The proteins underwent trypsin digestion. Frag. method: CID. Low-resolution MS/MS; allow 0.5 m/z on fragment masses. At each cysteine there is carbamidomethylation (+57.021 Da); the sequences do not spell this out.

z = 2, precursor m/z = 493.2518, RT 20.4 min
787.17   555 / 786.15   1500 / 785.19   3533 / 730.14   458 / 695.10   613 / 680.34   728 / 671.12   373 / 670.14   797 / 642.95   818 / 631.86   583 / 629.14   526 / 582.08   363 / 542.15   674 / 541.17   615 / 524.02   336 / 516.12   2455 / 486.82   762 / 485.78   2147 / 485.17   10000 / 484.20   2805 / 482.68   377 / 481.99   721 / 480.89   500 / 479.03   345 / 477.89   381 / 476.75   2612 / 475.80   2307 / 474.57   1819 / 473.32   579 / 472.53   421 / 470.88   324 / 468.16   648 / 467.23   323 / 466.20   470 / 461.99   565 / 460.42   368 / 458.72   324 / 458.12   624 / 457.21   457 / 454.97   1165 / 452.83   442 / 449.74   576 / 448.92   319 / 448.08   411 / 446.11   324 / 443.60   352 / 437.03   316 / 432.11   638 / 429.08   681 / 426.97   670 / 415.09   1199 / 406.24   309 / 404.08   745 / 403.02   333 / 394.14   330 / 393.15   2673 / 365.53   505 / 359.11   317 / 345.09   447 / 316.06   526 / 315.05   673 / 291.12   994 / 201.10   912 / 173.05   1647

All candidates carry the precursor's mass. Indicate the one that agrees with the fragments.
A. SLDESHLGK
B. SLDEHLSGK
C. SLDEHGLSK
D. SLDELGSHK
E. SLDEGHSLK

B, SLDEHLSGK.

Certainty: 99%
Labelled peaks:
mz,ion
291.12,y3 +SGK
404.08,y4 +L
541.17,y5 +H
670.14,y6 +E
785.19,y7 +D
393.15,y7^2+
201.10,b2 +SL
582.08,b5 +DEH
695.10,b6 +L
426.97,b4-H2O
173.05,a2
484.20,prec-H2O^2+
485.17,prec-NH3^2+
671.12,y6 iso1
786.15,y7 iso1